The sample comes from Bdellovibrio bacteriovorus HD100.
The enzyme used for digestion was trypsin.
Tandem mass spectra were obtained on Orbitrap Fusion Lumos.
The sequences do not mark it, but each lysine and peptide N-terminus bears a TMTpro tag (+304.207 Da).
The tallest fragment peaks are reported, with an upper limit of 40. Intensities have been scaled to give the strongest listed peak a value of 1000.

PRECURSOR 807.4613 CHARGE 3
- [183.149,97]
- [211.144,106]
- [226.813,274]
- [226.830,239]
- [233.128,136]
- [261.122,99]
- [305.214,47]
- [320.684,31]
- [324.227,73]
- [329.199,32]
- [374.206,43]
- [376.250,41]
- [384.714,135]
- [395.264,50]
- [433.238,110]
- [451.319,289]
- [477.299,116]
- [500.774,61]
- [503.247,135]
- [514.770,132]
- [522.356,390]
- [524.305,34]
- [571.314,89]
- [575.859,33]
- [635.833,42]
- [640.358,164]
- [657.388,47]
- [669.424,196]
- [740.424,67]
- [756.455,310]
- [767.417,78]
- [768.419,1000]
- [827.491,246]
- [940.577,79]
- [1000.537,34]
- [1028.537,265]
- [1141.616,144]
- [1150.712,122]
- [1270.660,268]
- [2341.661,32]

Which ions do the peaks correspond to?
183.149 → int PL-CO
211.144 → int PL
233.128 → int PY-CO
261.122 → int PY
305.214 → cleaved tag
324.227 → int PLL
374.206 → int PYI
376.250 → b1
395.264 → int PLLA
451.319 → y1
477.299 → b2
503.247 → int PYIE
522.356 → y2
575.859 → y8 2+
640.358 → b3
669.424 → y3
740.424 → a4
756.455 → y4
768.419 → b4
827.491 → y5
940.577 → y6
1000.537 → a6
1028.537 → b6
1141.616 → b7
1150.712 → y8
1270.660 → b8

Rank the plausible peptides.
  ATYQPYIEPLLASFAK	near certain, 99%

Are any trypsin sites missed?
Zero.

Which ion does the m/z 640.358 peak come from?
m/z 640.358 corresponds to b3, i.e. the first 3 residues (ATY), charge 1+.

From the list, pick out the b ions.
b1, b2, b3, b4, b6, b7 and b8.